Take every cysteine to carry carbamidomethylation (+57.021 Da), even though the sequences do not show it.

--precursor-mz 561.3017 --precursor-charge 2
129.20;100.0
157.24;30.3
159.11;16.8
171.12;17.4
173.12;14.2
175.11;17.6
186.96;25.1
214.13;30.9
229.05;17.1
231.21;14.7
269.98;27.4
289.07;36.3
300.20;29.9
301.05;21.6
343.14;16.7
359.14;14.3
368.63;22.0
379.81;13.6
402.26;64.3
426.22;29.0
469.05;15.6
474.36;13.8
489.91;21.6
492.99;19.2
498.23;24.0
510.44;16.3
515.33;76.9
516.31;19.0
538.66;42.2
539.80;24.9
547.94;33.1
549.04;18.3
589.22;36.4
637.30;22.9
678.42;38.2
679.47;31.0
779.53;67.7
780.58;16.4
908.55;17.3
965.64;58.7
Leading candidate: (carb)-LGETYLLGGR [90%]
Modified residues: carbamylation on the N-terminus | Molecular formula: C49H80N14O16 | Theoretical neutral mass: 1120.5877 Da | Precursor mass error: +1.0 ppm | Share of listed intensity explained: 58% | Bonds covered: 8 of 9 | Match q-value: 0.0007 | Residues whose order the peaks leave open: none
Annotation: a1+ 129.20, y5+ 515.33, y7+ 779.53, y4+ 402.26, y9+ 965.64, y6+ 678.42, b5-H2O+ 589.22, y3+ 289.07, b2+ 214.13, b1+ 157.24, b4-H2O+ 426.22, y5-NH3+ 498.23, y5+ isotope 516.31, y1+ 175.11, y8+ 908.55, b3+ 343.14, y7+ isotope 780.58

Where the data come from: The sample analysed here came from Methylorubrum extorquens PA1. The enzyme used for digestion was trypsin. These are HCD spectra acquired on Orbitrap Fusion. Fragments were measured at unit resolution, so match them within 0.5 m/z.